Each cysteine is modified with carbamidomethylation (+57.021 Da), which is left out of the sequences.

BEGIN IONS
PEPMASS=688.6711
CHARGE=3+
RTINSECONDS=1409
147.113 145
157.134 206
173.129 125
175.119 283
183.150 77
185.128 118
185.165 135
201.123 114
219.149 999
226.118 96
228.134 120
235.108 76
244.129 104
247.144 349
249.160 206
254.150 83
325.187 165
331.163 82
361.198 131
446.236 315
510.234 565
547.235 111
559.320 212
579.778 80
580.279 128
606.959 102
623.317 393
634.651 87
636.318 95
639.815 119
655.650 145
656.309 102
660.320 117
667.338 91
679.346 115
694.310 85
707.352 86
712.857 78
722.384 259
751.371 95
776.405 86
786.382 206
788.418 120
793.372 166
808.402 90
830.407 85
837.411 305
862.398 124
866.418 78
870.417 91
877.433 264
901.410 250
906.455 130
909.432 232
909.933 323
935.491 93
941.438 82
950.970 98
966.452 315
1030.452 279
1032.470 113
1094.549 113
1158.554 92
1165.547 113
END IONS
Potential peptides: {"VFSDKTDLKEDYISTM[Oxidation]R": 0.99}
Mods: oxidation on M16
Theoretical neutral mass: 2062.9881 Da
Backbone bonds with an ion: 11 of 16
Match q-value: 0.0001
Source protein: 37kDa nucleoid-associated protein (Cthe_0313, A3DC72)
Residues: 258-274
Organism: Acetivibrio thermocellus
Peaks accounted for:
mz,ion
175.119,y(1)
510.234,y(4)
623.317,y(5)
786.382,y(6)
901.410,y(7)
1030.452,y(8)
1158.554,y(9)
579.778,y(9)++
636.318,y(10)++
808.402,y(13)++
909.432,y(15)++
655.650,y(16)+++
247.144,b(2)
793.372,b(7)
906.455,b(8)
639.815,b(11)++
446.236,y(4)-CH4SO
559.320,y(5)-CH4SO
722.384,y(6)-CH4SO
837.411,y(7)-CH4SO
966.452,y(8)-CH4SO
1094.549,y(9)-CH4SO
776.405,y(13)-CH4SO++
877.433,y(15)-CH4SO++
331.163,b(6)-NH3++
219.149,a(2)
667.338,precursor-CH4SO+++
173.129,internal IS-CO
201.123,internal IS
235.108,internal FS
244.129,internal DK
909.933,y(15)++ isotope

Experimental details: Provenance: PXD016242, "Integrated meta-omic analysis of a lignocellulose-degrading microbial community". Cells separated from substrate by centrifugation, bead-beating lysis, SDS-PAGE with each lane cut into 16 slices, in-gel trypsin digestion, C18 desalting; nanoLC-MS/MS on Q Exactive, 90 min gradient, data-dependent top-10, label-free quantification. Sample conditions: organism: SEM1b microbial consortium (Ruminiclostridium thermocellum, Coprothermobacter proteolyticus, Methanothermobacter thermautotrophicus and others); material: cells from culture; medium: spruce cellulose medium; time: 23 h. The sample was digested using trypsin. Spectra from Q Exactive, fragmentation method HCD.